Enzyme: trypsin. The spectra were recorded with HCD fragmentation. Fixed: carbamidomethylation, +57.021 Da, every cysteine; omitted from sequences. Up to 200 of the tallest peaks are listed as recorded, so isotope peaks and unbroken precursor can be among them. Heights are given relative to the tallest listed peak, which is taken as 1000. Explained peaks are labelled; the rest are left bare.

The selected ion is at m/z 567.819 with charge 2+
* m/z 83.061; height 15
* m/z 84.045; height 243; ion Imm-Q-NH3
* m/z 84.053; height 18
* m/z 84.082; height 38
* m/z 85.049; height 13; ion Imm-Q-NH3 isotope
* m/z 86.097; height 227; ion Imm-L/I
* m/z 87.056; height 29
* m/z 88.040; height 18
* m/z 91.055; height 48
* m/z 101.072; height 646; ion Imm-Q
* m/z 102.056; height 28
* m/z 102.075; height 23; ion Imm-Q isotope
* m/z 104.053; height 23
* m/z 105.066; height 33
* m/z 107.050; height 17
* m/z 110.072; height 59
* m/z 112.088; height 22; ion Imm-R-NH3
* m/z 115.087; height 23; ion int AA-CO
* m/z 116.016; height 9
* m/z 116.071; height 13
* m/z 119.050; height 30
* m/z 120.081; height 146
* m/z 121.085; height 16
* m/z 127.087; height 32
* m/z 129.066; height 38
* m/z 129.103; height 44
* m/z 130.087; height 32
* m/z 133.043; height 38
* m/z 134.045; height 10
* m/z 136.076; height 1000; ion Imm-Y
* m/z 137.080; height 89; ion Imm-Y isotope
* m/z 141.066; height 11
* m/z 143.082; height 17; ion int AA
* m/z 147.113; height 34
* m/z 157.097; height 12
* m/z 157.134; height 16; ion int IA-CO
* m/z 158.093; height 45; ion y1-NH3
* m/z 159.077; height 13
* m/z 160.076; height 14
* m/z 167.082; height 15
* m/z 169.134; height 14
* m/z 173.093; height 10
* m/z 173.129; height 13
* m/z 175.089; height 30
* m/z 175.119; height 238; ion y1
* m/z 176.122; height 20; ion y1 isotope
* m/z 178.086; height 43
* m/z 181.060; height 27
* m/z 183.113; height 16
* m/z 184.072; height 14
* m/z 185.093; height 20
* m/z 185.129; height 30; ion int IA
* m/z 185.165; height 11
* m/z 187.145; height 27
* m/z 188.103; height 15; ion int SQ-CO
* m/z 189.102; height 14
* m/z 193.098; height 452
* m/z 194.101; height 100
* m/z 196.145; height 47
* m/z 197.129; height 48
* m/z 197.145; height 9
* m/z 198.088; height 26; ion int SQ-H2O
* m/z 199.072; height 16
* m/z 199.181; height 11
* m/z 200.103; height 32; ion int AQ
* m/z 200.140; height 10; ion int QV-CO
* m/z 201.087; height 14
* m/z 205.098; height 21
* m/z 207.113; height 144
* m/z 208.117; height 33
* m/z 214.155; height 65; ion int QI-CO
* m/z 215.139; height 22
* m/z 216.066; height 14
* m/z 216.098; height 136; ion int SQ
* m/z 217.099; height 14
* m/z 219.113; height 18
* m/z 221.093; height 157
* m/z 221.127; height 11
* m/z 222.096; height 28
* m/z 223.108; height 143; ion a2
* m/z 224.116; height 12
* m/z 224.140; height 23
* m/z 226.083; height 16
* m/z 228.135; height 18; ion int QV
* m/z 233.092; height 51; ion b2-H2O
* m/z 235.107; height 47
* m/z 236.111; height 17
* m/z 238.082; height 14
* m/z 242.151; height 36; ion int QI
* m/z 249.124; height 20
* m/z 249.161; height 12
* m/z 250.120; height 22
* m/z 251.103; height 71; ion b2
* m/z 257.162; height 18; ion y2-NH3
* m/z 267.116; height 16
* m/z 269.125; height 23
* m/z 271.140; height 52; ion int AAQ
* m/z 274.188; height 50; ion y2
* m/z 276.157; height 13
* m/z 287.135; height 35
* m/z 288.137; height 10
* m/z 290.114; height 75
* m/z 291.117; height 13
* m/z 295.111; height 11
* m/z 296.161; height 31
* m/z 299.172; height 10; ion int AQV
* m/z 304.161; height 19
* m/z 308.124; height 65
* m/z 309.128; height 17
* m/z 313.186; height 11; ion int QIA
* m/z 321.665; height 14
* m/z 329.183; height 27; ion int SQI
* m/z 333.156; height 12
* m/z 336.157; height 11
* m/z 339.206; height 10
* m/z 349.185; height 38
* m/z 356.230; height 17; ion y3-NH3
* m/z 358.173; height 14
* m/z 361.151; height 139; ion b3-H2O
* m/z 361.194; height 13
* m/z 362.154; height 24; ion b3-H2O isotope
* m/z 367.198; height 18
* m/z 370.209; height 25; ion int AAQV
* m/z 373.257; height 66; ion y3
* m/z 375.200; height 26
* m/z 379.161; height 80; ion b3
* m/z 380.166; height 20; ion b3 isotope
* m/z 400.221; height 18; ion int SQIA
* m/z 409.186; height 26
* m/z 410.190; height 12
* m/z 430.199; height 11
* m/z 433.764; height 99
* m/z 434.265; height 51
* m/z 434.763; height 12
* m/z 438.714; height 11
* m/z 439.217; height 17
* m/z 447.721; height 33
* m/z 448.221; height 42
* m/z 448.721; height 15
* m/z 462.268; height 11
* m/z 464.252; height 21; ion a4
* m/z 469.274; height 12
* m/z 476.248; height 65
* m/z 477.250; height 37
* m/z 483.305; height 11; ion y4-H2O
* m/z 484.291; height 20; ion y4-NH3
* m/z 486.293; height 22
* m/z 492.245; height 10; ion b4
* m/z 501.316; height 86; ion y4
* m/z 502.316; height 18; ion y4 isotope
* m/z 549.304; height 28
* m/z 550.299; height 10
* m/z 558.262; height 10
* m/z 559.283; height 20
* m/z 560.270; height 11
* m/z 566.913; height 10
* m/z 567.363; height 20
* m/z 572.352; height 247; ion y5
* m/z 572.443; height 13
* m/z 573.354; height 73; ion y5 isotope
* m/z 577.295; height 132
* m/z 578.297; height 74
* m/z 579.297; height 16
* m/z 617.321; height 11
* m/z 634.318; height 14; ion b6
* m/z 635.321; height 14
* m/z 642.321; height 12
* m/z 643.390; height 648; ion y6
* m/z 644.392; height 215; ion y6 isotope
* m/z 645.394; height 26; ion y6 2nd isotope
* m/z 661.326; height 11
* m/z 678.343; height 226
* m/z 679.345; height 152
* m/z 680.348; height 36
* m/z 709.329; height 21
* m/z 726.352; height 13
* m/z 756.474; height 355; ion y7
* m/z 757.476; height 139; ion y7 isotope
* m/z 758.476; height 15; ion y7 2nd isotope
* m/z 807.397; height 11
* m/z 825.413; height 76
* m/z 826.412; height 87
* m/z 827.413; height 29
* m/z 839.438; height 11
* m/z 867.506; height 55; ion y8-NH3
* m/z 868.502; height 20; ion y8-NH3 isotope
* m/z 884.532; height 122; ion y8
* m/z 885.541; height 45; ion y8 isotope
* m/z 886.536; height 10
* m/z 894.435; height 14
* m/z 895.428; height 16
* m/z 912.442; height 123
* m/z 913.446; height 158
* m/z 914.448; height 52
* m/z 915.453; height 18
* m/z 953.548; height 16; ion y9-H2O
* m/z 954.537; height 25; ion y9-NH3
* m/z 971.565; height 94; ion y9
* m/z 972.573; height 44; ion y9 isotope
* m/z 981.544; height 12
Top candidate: YSQIAAQVVR, secure
Modifications: none
Calculated monoisotopic mass: 1133.6193 Da
Explained intensity: 56%
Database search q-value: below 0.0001
Residues the ladder does not order: none
Probably co-isolated: GYSFTTTAER [z=2] - b2 221.093, y2 304.161, b3 308.124, y3 375.200, y4 476.248, y5 577.295, y6 678.343, y7 825.413, y8 912.442